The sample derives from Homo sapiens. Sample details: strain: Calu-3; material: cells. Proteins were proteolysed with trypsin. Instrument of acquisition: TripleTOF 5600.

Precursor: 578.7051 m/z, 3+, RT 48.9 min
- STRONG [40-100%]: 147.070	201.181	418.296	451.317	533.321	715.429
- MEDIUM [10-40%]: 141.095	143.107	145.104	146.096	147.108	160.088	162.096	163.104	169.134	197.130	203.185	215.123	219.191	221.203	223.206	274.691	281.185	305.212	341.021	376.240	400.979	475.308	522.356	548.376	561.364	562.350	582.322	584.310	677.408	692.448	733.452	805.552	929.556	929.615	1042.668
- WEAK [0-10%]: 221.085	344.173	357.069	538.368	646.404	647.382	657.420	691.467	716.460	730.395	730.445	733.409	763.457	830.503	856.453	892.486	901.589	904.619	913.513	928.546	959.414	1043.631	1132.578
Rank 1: [iTRAQ8plex]-IDISPVLLQK[iTRAQ8plex]
Confidence: 0.99
Close rivals: none found
Molecular formula: C66[13C]14H140N18[15N]2O21
Bonds covered: 8 of 9
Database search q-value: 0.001
Interpreted peaks: 305.212 -> whole tag, 418.296 -> b1, 451.317 -> y1, 533.321 -> b2, 561.364 -> y2-H2O, 562.350 -> y2-NH3, 646.404 -> b3, 692.448 -> y3, 715.429 -> b4-H2O, 733.452 -> b4, 805.552 -> y4, 830.503 -> b5, 904.619 -> y5, 929.556 -> b6